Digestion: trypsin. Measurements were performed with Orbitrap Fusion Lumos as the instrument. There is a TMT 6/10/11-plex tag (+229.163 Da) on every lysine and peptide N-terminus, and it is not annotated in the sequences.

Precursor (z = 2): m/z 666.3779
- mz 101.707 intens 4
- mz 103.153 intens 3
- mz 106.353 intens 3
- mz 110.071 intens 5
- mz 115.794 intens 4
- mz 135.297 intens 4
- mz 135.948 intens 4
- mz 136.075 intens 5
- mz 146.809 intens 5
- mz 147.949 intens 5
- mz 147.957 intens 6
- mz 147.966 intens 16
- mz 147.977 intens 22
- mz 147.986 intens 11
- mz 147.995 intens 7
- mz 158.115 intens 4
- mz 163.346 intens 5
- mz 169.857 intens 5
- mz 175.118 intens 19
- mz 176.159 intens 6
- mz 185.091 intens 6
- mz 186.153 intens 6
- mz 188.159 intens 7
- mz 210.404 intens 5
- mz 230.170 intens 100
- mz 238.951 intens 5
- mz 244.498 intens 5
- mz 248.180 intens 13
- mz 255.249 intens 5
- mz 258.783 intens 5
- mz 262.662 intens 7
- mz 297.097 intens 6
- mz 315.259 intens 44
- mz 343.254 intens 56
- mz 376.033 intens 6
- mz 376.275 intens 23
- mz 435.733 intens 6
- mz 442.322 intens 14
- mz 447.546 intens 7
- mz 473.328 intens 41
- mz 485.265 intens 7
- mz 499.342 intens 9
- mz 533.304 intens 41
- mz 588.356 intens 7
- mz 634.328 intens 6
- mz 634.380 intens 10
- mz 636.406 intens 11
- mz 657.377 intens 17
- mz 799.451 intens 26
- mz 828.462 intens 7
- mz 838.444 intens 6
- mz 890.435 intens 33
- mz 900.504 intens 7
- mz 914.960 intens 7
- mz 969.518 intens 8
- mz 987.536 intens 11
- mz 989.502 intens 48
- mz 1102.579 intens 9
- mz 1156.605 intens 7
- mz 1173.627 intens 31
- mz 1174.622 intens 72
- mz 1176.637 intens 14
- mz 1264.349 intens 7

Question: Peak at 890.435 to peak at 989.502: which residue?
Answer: The gap amounts to 99.067; the matching residue is valine (V) at residue mass 99.068.

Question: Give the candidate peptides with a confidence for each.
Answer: IVGGQDTSLGR, probability 0.99

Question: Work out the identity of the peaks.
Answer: 175.118 (y1), 230.170 (whole tag), 315.259 (a1), 343.254 (b1), 442.322 (b2), 499.342 (b3), 533.304 (y5), 657.377 (precursor-H2O^2), 799.451 (b6), 890.435 (y9), 900.504 (b7), 969.518 (b8-H2O), 987.536 (b8), 989.502 (y10)

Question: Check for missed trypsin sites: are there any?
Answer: None.

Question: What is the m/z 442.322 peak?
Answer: m/z 442.322 represents b2, namely the first 2 residues (IV), charge 1+.

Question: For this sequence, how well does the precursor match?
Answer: Calculation gives m/z 666.3777, hence an error of +0.4 ppm.

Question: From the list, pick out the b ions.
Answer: b1, b2, b3, b6, b7 and b8.